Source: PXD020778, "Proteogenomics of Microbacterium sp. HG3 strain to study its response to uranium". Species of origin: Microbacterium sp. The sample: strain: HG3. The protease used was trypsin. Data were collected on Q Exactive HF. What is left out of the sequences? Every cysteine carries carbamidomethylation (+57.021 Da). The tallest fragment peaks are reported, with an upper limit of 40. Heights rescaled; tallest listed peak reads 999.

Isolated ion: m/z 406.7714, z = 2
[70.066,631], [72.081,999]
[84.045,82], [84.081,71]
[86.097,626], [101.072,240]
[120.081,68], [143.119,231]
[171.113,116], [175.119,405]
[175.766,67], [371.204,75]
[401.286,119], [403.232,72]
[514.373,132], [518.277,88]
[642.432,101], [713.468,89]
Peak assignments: 175.119 [y1], 401.286 [y3], 514.373 [y4], 642.432 [y5], 713.468 [y6], 171.113 [b2], 143.119 [a2], 72.081 [immonium V], 84.045 [immonium Q-NH3], 86.097 [immonium L/I], 101.072 [immonium Q]
Best candidate: VAQLLIR (confidence 0.80); or VAQIILR (confidence 0.15)
These differ only by I and L, which have the same mass.
Neutral mass: 811.528 Da